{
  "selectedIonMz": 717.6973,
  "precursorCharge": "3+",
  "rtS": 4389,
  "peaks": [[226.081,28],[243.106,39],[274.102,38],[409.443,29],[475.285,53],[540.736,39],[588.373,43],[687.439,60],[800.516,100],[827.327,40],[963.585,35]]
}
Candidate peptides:
1) NQYGSFFTGDAYLVLNTIK, 0.90
PTMs: none | Molecular formula: C100H147N23O30 | Theoretical neutral mass: 2150.0684 Da | Error: +0.8 ppm | Bond coverage: 6 of 18 | Observed mass: 2150.070 Da
Labelled peaks:
- 475.285: y4
- 588.373: y5 +L
- 687.439: y6 +V
- 800.516: y7 +L
- 963.585: y8 +Y
- 243.106: b2 +NQ
- 226.081: b2-NH3
- 827.327: b7-NH3
- 274.102: int(TGD)

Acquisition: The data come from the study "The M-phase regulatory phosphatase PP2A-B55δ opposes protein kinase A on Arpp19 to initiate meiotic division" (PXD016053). This sample is of Xenopus laevis origin. Proteins were digested with trypsin. Instrument for these spectra: Q Exactive Plus.